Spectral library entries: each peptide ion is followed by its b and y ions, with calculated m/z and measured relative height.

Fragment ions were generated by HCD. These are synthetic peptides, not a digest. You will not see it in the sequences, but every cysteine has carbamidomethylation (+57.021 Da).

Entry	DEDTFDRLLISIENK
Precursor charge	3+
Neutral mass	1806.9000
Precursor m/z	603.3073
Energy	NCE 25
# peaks
> 147.113: 0.7 "y1"
> 245.077: 20.4 "b2"
> 261.156: 4.6 "y2"
> 295.661: 1.0 "y5++"
> 352.203: 4.4 "y6++"
> 360.104: 6.0 "b3"
> 390.198: 3.1 "y3"
> 408.745: 1.0 "y7++"
> 440.178: 3.1 "b7++"
> 461.151: 3.9 "b4"
> 496.720: 6.7 "b8++"
> 503.282: 4.8 "y4"
> 543.338: 3.1 "y9++"
> 553.262: 7.4 "b9++"
> 590.314: 26.4 "y5"
> 600.851: 8.5 "y10++"
> 608.220: 0.2 "b5"
> 609.804: 1.5 "b10++"
> 653.320: 1.4 "b11++"
> 674.385: 22.2 "y11++"
> 703.398: 28.1 "y6"
> 724.909: 28.6 "y12++"
> 782.422: 100.0 "y13++"
> 816.483: 3.5 "y7"
> 846.944: 1.2 "y14++"
> 879.348: 4.0 "b7"
> 929.567: 0.3 "y8"
> 992.432: 11.9 "b8"
> 1105.516: 11.2 "b9"
> 1218.600: 1.1 "b10"
END

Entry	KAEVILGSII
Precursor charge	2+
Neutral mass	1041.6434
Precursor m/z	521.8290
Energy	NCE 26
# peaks
> 132.102: 100.0 "y1"
> 200.139: 1.2 "b2"
> 245.186: 36.0 "y2"
> 271.171: 0.3 "b5++"
> 327.713: 9.0 "b6++"
> 329.182: 3.5 "b3"
> 332.218: 2.2 "y3"
> 356.224: 7.0 "b7++"
> 389.239: 6.0 "y4"
> 399.740: 21.8 "b8++"
> 428.250: 9.8 "b4"
> 456.282: 1.6 "b9++"
> 502.324: 9.7 "y5"
> 541.334: 26.6 "b5"
> 615.408: 2.7 "y6"
> 654.419: 22.7 "b6"
> 711.440: 14.0 "b7"
> 714.476: 0.3 "y7"
> 798.472: 97.5 "b8"
> 911.556: 55.7 "b9"
END

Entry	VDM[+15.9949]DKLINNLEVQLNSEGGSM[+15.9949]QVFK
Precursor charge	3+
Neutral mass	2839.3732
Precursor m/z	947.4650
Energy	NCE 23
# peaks
> 147.113: 22.3 "y1"
> 294.181: 43.4 "y2"
> 362.138: 8.6 "b3"
> 393.250: 9.8 "y3"
> 530.261: 28.1 "b9++"
> 605.260: 12.6 "b5"
> 651.324: 89.3 "b11++"
> 656.814: 9.6 "y12++"
> 668.344: 11.5 "y5"
> 700.858: 37.1 "b12++"
> 718.344: 12.0 "b6"
> 720.843: 11.3 "y13++"
> 755.376: 14.1 "y6"
> 764.887: 55.0 "b13++"
> 770.377: 21.2 "y14++"
> 812.397: 34.9 "y7"
> 821.429: 41.2 "b14++"
> 831.428: 47.2 "b7"
> 869.419: 89.8 "y8"
> 878.451: 13.7 "b15++"
> 921.967: 17.0 "b16++"
> 945.471: 10.6 "b8"
> 986.488: 7.8 "b17++"
> 998.461: 40.1 "y9"
> 1085.493: 76.1 "y10"
> 1172.598: 22.1 "b10"
> 1199.536: 100.0 "y11"
> 1274.107: 8.4 "b23++"
> 1301.641: 40.1 "b11"
> 1312.620: 43.3 "y12"
> 1313.646: 29.8 "y23++"
> 1400.709: 46.8 "b12"
> 1440.679: 33.2 "y13"
END